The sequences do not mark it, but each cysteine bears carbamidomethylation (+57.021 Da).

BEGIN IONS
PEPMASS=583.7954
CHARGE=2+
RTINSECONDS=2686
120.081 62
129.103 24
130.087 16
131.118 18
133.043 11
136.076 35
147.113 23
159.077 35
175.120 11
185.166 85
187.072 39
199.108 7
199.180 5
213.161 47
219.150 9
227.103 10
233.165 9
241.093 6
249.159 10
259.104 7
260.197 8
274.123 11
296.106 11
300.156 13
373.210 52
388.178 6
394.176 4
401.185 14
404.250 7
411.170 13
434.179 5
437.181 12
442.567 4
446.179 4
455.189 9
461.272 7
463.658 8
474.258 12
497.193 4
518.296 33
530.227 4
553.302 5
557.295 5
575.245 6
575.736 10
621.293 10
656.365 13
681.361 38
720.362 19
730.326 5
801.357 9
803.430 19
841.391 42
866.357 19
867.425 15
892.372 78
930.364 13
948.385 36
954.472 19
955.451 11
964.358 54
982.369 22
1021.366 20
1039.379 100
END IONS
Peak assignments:
y1: 147.113
y3: 373.210
y4: 474.258
y5: 621.293
y6: 720.362
y7: 867.425
b2: 187.072
b3: 300.156
y1-H2O: 129.103
y1-NH3: 130.087
y5-CH4SO: 557.295
y6-CH4SO: 656.365
y7-CH4SO: 803.430
a2: 159.077
imm F: 120.081
Matches:
#1 DALFVM(+15.99)TPEK - 0.99
Calculated monoisotopic mass: 1165.5689 Da
Mass error: +6.3 ppm
Matched intensity: 28%
From protein: Rhodanese domain-containing protein (HMPREF9195_01707, A0AA87NT87)
Precursor neutral mass: 1165.576 Da
Probably mixed in: VLLCYGGGSIK/2 at m/z 583.82, with b2 213.161, y2 260.197, y4 404.250, y5 461.272, y6 518.296, y7 681.361, y8 841.391, y9 954.472

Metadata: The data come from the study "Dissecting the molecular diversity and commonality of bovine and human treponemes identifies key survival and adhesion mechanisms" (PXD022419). Conditions of this sample: organism: Treponema sp. T19; material: cell pellet. The proteins had been digested by trypsin. Spectra were acquired on Q Exactive.